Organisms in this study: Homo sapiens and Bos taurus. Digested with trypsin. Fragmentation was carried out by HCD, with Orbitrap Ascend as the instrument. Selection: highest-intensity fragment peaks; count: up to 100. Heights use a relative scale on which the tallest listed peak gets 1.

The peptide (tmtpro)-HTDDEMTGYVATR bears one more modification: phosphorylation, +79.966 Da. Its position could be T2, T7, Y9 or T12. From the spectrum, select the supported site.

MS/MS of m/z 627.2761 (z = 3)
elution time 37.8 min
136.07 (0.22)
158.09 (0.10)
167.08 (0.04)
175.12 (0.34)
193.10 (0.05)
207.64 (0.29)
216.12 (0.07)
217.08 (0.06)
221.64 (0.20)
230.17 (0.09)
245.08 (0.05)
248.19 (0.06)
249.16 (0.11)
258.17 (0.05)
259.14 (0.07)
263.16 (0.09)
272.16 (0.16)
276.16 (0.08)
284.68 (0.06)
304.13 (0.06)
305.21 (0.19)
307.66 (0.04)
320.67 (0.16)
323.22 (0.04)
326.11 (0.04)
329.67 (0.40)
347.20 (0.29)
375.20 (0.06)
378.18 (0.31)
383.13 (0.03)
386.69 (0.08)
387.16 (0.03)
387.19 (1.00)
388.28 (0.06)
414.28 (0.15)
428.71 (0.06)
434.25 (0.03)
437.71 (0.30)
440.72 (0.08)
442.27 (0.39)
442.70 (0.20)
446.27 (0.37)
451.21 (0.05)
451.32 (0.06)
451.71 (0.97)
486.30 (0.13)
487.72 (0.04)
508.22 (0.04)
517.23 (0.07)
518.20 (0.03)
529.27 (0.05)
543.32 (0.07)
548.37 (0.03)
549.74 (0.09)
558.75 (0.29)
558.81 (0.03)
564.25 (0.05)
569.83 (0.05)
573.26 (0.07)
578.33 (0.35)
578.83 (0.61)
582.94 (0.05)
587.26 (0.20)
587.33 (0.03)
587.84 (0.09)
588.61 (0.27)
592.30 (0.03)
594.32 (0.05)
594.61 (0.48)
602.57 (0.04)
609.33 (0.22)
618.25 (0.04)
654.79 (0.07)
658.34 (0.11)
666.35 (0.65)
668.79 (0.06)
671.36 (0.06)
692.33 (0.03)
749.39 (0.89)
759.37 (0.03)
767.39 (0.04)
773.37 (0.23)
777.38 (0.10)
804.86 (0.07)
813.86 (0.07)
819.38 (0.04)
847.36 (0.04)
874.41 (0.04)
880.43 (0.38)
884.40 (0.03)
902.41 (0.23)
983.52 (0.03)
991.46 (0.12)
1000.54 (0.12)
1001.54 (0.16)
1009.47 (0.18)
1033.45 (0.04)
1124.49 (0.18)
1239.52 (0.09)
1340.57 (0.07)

Compatible with y(5) at 609.33 and y(6) at 666.35: T7. Not compatible: Y9. b(3)^2+ at 329.67, b(4)^2+ at 387.19 and b(5)^2+ at 451.71 will fit T7 but will not fit T2. Localization to T7 is in line with y(3) at 347.20, y(4) at 446.27 and y(6) at 666.35; localization to T12 is not. Modified at T7: (tmtpro)-HTDDEMT(ph)GYVATR.

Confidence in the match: 0.99
Annotation: 136.07 [immonium Y], 158.09 [y(1)-17], 175.12 [y(1)], 217.08 [internal TD], 221.64 [b(1)^2+], 245.08 [internal DE], 259.14 [y(2)-17], 263.16 [b(2)-18^2+], 272.16 [b(2)^2+], 276.16 [y(2)], 305.21 [cleaved tag], 320.67 [b(3)-18^2+], 329.67 [b(3)^2+], 347.20 [y(3)], 375.20 [y(7)-98^2+], 378.18 [b(4)-18^2+], 387.19 [b(4)^2+], 414.28 [a(1)], 440.72 [y(8)-98^2+], 442.27 [b(1)], 442.70 [b(5)-18^2+], 446.27 [y(4)], 451.71 [b(5)^2+], 508.22 [b(6)-18^2+], 517.23 [b(6)^2+], 543.32 [b(2)], 558.75 [b(7)-98^2+], 587.26 [b(8)-98^2+], 592.30 [y(5)-17], 594.61 [p-98^3+], 609.33 [y(5)], 658.34 [b(3)], 666.35 [y(6)], 668.79 [b(9)-98^2+], 749.39 [y(7)-98], 773.37 [b(4)], 847.36 [y(7)], 874.41 [a(5)], 880.43 [y(8)-98], 884.40 [b(5)-18], 902.41 [b(5)], 1009.47 [y(9)-98], 1033.45 [b(6)], 1124.49 [y(10)-98], 1239.52 [y(11)-98], 1340.57 [y(12)-98]